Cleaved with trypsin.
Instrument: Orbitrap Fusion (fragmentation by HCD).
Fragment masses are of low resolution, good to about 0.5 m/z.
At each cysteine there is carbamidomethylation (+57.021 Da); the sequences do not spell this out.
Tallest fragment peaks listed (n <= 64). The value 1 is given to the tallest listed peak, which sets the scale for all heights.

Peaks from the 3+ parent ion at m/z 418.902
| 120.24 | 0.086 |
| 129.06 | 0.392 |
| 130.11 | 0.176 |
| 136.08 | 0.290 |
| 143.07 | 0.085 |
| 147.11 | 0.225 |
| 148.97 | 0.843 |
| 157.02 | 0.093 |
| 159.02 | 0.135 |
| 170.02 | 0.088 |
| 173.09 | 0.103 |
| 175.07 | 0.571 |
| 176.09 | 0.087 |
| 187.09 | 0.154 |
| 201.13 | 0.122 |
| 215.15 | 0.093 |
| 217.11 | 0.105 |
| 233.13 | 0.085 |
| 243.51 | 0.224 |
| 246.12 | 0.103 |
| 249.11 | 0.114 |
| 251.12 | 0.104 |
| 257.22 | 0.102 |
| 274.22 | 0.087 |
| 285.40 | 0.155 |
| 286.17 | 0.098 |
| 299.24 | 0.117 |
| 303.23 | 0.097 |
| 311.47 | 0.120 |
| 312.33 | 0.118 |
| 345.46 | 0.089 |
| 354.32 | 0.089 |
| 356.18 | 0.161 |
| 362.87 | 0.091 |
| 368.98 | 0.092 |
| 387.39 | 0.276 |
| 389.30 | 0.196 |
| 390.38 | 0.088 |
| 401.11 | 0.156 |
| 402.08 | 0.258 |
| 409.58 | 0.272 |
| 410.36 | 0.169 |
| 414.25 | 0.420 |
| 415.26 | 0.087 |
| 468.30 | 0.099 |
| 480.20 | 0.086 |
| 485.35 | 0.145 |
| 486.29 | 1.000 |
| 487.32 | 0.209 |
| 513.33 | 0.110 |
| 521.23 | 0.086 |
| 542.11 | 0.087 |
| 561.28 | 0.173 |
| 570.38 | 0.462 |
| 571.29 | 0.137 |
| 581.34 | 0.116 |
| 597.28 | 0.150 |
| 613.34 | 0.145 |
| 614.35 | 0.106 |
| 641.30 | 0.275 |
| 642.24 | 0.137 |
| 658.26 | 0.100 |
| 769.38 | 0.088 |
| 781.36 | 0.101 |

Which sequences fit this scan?
REQVGAQPTLR (99%)

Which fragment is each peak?
- y1, 175.07
- y3, 389.30
- y4, 486.29
- b3, 414.25
- b4, 513.33
- b4²⁺, 257.22
- b5, 570.38
- b6, 641.30
- b7, 769.38
- y4-H2O, 468.30
- a1, 129.06
- b3 iso1, 415.26
- y4 iso1, 487.32
- b5 iso1, 571.29
- b6 iso1, 642.24

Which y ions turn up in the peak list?
y1, y3 and y4.